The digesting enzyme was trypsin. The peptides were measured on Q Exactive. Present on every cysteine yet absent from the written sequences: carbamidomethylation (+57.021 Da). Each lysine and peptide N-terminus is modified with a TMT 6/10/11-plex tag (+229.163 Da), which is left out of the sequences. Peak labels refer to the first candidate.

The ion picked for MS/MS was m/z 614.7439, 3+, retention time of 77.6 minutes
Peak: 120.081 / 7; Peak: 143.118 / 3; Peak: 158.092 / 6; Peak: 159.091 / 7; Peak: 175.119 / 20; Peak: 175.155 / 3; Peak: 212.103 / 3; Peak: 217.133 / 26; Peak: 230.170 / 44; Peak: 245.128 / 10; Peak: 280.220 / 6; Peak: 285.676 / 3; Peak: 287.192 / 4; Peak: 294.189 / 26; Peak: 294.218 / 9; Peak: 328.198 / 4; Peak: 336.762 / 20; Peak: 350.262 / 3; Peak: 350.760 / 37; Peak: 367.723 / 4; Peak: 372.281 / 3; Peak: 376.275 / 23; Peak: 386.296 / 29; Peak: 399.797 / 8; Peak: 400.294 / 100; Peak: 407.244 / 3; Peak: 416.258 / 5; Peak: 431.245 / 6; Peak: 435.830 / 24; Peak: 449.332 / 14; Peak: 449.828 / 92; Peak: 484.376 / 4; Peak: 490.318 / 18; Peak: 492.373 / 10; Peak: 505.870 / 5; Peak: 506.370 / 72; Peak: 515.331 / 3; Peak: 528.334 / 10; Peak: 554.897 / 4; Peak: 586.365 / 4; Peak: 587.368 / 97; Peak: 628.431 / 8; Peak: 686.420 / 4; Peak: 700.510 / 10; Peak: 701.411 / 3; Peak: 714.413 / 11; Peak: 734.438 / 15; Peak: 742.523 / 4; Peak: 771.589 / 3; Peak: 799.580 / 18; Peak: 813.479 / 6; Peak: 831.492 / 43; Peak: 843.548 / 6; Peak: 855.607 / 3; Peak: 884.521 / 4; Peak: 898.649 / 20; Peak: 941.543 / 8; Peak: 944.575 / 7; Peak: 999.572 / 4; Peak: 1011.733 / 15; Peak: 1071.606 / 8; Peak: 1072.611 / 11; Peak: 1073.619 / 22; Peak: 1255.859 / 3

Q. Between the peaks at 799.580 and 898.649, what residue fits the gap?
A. Difference 99.069, in line with valine (V) (residue mass 99.068).

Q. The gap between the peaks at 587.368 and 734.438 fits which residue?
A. The gap amounts to 147.070; the matching residue is phenylalanine (F) at residue mass 147.068.

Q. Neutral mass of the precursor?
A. Mass (neutral) 1841.210 Da, computed as (m/z − 1.00728) × 3.

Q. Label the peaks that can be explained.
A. 376.275 (y1), 490.318 (y2), 587.368 (y3), 294.189 (y3(2+)), 734.438 (y4), 367.723 (y4(2+)), 831.492 (y5), 944.575 (y6), 294.218 (b1(2+)), 700.510 (b2), 350.760 (b2(2+)), 799.580 (b3), 400.294 (b3(2+)), 898.649 (b4), 449.828 (b4(2+)), 1011.733 (b5), 506.370 (b5(2+)), 554.897 (b6(2+)), 1255.859 (b7), 628.431 (b7(2+)), 285.676 (y3-NH3(2+)), 771.589 (a3), 212.103 (PN internal), 217.133 (PF-CO internal), 245.128 (PF internal), 120.081 (Imm-F), 230.170 (tag ion)

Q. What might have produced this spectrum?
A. KLVVLPFPNK, probability 99%

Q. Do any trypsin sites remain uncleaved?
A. 1 altogether: after K1.